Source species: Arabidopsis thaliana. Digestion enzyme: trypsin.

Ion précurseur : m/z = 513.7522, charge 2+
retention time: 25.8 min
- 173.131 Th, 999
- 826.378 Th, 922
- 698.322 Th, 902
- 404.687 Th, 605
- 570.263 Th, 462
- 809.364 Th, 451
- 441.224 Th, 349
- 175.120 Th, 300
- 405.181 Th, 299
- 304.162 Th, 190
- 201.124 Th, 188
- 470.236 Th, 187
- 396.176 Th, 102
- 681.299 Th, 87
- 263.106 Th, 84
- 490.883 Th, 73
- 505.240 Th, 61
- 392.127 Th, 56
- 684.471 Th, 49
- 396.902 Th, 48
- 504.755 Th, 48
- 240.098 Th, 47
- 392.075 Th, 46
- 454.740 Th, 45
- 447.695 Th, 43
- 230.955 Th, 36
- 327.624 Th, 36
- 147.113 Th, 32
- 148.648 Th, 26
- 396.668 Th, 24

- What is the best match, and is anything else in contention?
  {"SLQQEHER": 0.99}

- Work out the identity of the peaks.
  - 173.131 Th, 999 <a2>
- 826.378 Th, 922 <y6>
- 698.322 Th, 902 <y5>
- 404.687 Th, 605 <y6-H2O++>
- 570.263 Th, 462 <y4>
- 809.364 Th, 451 <y6-NH3>
- 441.224 Th, 349 <y3>
- 175.120 Th, 300 <y1>
- 405.181 Th, 299 <y6-NH3++>
- 304.162 Th, 190 <y2>
- 201.124 Th, 188 <b2>
- 470.236 Th, 187 <y7++>
- 396.176 Th, 102 <none>
- 681.299 Th, 87 <y5-NH3>
- 263.106 Th, 84 <none>
- 490.883 Th, 73 <none>
- 505.240 Th, 61 <precursor-NH3++>
- 392.127 Th, 56 <none>
- 684.471 Th, 49 <none>
- 396.902 Th, 48 <none>
- 504.755 Th, 48 <none>
- 240.098 Th, 47 <none>
- 392.075 Th, 46 <none>
- 454.740 Th, 45 <none>
- 447.695 Th, 43 <none>
- 230.955 Th, 36 <none>
- 327.624 Th, 36 <none>
- 147.113 Th, 32 <none>
- 148.648 Th, 26 <none>
- 396.668 Th, 24 <none>

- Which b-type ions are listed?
  b2.